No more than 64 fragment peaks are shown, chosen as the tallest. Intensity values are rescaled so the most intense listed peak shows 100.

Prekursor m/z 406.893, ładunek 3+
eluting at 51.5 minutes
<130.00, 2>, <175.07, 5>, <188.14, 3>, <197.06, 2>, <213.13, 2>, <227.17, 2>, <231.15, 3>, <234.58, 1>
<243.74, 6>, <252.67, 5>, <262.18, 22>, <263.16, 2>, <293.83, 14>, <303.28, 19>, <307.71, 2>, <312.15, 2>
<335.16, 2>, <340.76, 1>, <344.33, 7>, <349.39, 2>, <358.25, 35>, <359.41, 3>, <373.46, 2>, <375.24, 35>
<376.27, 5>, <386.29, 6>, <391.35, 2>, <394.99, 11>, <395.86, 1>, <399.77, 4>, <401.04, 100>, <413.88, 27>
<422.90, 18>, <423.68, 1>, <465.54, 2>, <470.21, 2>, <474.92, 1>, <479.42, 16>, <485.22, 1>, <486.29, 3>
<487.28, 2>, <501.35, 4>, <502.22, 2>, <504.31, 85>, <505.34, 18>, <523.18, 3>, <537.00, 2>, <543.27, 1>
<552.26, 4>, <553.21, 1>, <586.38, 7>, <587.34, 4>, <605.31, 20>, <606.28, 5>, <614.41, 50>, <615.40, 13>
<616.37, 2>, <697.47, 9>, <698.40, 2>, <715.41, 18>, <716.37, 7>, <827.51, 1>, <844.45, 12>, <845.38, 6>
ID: KWWLTELSR
Chance of being right: 0.99
PTMs: none
Calculated mass: 1217.6557 Da
Matched intensity: 83%
Cleavages seen: 6 of 8
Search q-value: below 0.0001
Stretches of unproven order: K1-W3
Explained peaks: {"401.04": "parent-18(3+)", "504.31": "y4", "614.41": "b4", "375.24": "y3", "358.25": "b5(2+)", "413.88": "b6-18(2+)", "262.18": "y2", "605.31": "y5", "303.28": "y5(2+)", "715.41": "b5", "422.90": "b6(2+)", "505.34": "y4 isotope", "479.42": "b7(2+)", "615.40": "b4 isotope", "844.45": "b6", "697.47": "b5-18", "716.37": "b5 isotope", "243.74": "y4-18(2+)", "845.38": "b6 isotope", "606.28": "y5 isotope", "252.67": "y4(2+)", "376.27": "y3 isotope", "175.07": "y1", "501.35": "b3", "486.29": "y4-18", "188.14": "y3(2+)"}

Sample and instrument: Species: Cutibacterium granulosum DSM 20700. The proteins underwent trypsin digestion. Recorded with CID fragmentation (instrument: Orbitrap Fusion Lumos). MS2 resolution: low (0.5 m/z tolerance).